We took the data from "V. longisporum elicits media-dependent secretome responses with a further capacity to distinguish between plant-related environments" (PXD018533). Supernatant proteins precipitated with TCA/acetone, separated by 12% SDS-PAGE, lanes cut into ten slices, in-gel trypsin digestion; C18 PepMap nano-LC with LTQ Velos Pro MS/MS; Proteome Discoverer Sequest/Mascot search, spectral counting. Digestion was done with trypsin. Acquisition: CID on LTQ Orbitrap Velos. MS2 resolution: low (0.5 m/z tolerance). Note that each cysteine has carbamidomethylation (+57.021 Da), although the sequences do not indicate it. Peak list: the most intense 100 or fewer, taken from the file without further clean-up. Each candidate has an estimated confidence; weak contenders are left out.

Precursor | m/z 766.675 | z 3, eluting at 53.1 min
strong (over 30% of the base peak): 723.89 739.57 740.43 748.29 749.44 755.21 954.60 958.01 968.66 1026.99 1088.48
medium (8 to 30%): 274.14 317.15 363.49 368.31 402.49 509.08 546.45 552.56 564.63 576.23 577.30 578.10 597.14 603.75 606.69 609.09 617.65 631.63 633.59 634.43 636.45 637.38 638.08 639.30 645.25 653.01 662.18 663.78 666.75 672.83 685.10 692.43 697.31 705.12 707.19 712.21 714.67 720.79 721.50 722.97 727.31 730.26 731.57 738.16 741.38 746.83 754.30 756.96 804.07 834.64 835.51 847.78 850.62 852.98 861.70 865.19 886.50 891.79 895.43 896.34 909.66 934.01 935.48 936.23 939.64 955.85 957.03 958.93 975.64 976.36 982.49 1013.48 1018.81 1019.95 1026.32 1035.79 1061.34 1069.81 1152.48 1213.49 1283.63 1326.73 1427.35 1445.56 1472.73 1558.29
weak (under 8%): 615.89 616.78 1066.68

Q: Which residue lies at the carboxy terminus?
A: K (lysine).

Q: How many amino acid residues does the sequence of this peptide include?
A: Residue count: 19.

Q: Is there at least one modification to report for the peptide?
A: No, none to report.

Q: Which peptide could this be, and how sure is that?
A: DICYGYNEDTLTIYDVTDK (prob. 98%)

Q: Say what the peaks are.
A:
672.83 → b11 2+
707.19 → y12 2+
740.43 → y6
741.38 → y6 iso1
754.30 → b6-H2O
861.70 → b14 2+
886.50 → b7
954.60 → y8
955.85 → y16 2+
968.66 → b16 2+
1035.79 → y17 2+
1283.63 → y11
1445.56 → b12

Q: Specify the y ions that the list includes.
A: y6, y8, y11, y12, y16 and y17.

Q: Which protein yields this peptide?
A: Regulatory P domain-containing protein (BN1723_002816, A0A0G4LI31), residues 390 to 408; the same sequence is also encoded elsewhere (other genes: 11).